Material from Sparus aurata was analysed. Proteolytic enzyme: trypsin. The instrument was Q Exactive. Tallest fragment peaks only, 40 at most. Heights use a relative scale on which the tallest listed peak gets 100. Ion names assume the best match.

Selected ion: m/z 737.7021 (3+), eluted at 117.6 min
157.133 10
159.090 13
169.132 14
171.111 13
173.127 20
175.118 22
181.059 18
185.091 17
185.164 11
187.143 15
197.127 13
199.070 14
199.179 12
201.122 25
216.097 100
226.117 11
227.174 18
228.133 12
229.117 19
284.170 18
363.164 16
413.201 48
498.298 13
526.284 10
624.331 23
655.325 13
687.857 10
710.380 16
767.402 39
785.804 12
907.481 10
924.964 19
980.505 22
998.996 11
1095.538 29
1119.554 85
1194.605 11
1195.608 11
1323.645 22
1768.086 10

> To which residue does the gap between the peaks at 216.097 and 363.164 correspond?
A residue mass of 147.068, that of phenylalanine (F), matches the observed gap of 147.067.

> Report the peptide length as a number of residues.
A total of 21 residues.

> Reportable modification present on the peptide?
None.

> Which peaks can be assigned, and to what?
b2 (216.097); internal-PSLD (413.201); y7 (767.402); y11 (1095.538); y10 (980.505); y13 (1323.645); y18^2 (924.964); y2 (284.170); y6 (710.380); b3 (363.164); b2-NH3 (199.070); y4 (498.298); internal-PSLDIE (655.325); y12 iso1 (1195.608); y12 (1194.605); internal-PSLDI (526.284)

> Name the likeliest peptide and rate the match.
SQFPSLDIEVDGGVGPDTIHK
Estimated confidence: 99%

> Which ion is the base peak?
Peak m/z 216.097 -> b2: the first 2 residues (SQ), charge 1+.